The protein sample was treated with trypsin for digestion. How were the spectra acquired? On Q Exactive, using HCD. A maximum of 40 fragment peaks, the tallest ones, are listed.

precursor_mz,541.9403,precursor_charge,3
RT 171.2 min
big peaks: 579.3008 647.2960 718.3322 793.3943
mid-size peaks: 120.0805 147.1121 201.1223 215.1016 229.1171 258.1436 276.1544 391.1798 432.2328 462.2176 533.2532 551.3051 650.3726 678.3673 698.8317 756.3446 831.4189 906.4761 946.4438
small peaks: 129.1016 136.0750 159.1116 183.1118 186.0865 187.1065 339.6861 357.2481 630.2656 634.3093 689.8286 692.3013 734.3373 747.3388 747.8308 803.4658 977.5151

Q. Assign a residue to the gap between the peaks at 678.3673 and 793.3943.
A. gap=115.0270; residue=aspartate (D); residue mass=115.0269

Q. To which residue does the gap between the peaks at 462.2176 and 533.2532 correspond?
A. The step is 71.0356; alanine (A) has residue mass 71.0371 and matches it.

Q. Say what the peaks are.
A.
147.1121 → y1
276.1544 → y2
391.1798 → y3
462.2176 → y4
533.2532 → y5
647.2960 → y6
718.3322 → y7
831.4189 → y8
946.4438 → y9
432.2328 → b4
579.3008 → b5
678.3673 → b6
339.6861 → b6(2+)
793.3943 → b7
906.4761 → b8
977.5151 → b9
129.1016 → y1-H2O
258.1436 → y2-H2O
630.2656 → y6-NH3
551.3051 → a5
650.3726 → a6
186.0865 → int AN
187.1065 → int VD-CO
201.1223 → int DL-CO
215.1016 → int VD
229.1171 → int DL
120.0805 → F immonium

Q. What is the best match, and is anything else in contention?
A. RGFAFVDLANAADEK, 99%

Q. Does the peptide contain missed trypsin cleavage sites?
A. After R1; 1 in total.